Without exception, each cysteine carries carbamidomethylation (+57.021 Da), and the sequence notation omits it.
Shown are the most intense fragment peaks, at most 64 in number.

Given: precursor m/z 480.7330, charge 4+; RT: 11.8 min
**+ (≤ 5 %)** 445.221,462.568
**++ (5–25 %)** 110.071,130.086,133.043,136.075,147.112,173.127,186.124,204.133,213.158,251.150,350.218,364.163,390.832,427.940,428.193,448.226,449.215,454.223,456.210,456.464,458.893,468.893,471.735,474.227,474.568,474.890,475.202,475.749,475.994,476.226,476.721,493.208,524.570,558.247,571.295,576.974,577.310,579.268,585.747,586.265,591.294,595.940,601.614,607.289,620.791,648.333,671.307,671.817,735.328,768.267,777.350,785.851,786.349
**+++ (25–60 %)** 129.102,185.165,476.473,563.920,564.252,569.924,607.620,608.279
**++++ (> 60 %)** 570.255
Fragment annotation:
110.071 → immonium H
129.102 → y1-H2O
130.086 → y1-NH3
133.043 → immonium C(cam)
136.075 → immonium Y
147.112 → y1
185.165 → a2
186.124 → y2-H2O
204.133 → y2
213.158 → b2
350.218 → b3
364.163 → y3
475.202 → y4-H2O
476.226 → prec-H2O^4
476.473 → prec-NH3^4
476.721 → prec-NH3^4 iso1
493.208 → y4
569.924 → y14^3
570.255 → y14^3 iso1
607.620 → y15^3
648.333 → b11-NH3^2
735.328 → y12^2
768.267 → y6
777.350 → y13-NH3^2
785.851 → y13^2
786.349 → y13^2 iso1
Sequences that fit:
1. VIHTGKKPYQCDECGK - 99%
Measured neutral mass: 1918.903 Da
Order taken from the database: G5-Q10, C11-D12

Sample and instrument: Sample details: run type: standard. These are HCD spectra. Sample: chemically synthesised peptides.